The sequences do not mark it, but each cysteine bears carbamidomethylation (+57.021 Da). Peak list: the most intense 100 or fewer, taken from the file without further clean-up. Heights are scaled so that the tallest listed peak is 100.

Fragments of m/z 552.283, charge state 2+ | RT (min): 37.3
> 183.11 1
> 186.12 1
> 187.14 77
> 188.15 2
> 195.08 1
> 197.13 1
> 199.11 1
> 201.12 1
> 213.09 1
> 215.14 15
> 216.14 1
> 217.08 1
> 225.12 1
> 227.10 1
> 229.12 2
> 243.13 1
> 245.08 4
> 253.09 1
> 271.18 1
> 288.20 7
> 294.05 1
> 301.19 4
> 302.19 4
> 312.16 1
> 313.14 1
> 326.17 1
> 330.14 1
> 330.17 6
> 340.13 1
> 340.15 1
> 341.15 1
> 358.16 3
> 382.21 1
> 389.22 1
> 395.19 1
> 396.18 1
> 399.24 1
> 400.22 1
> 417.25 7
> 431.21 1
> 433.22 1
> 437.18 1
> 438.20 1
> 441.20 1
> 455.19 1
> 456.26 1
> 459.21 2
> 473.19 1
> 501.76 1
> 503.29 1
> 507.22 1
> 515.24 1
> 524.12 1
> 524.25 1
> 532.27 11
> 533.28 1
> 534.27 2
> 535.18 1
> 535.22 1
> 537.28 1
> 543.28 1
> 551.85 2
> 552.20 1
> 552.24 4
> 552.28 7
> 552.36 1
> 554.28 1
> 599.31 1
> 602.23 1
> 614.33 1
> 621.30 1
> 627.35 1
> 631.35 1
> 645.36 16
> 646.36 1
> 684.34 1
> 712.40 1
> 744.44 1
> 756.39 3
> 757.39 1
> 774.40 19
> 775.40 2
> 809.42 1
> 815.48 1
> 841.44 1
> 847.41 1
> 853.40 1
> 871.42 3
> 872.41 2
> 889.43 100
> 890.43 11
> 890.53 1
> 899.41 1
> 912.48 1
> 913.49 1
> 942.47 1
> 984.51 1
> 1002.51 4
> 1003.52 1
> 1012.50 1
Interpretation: TLDELDELR, 99%
Mods: none | Elemental formula: C46H78N12O19 | Cleavages seen: 7 of 8 | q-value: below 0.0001 | Organism: Chaetomium thermophilum | Precursor neutral mass: 1102.551 Da | Residues the ladder does not order: L8-R9
Ion assignments: 288.20 y2 | 417.25 y3 | 532.27 y4 | 645.36 y5 | 774.40 y6 | 889.43 y7 | 1002.51 y8 | 501.76 y8(2+) | 215.14 b2 | 330.17 b3 | 459.21 b4 | 271.18 y2-NH3 | 399.24 y3-H2O | 400.22 y3-NH3 | 515.24 y4-NH3 | 627.35 y5-H2O | 756.39 y6-H2O | 871.42 y7-H2O | 872.41 y7-NH3 | 984.51 y8-H2O | 197.13 b2-H2O | 312.16 b3-H2O | 441.20 b4-H2O | 554.28 b5-H2O | 187.14 a2 | 431.21 a4 | 543.28 precursor-H2O(2+) | 552.28 precursor(2+) | 201.12 internal LD-CO | 217.08 internal DE-CO | 225.12 internal EL-H2O | 229.12 internal LD | 243.13 internal EL | 245.08 internal DE | 340.15 internal LDE-H2O | 358.16 internal LDE | 473.19 internal DELD | 188.15 a2 iso1 | 216.14 b2 iso1 | 533.28 y4 iso1 | 646.36 y5 iso1 | 757.39 y6-H2O iso1 | 775.40 y6 iso1 | 890.43 y7 iso1 | 1003.52 y8 iso1
Probably mixed in: RLEAELEALQGTAVR/3 at m/z 552.64, with 503.29 y5 | 599.31 b5 | 631.35 y6 | 712.40 b6 | 744.44 y7 | 815.48 y8 | 841.44 b7 | 912.48 b8

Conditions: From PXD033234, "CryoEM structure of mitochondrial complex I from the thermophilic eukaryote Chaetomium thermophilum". The sample was taken from Thermochaetoides thermophila. Sample details: material: purified mitochondrial complex I. Digest: trypsin. Mass spectrometer Orbitrap Fusion Lumos, fragmentation HCD.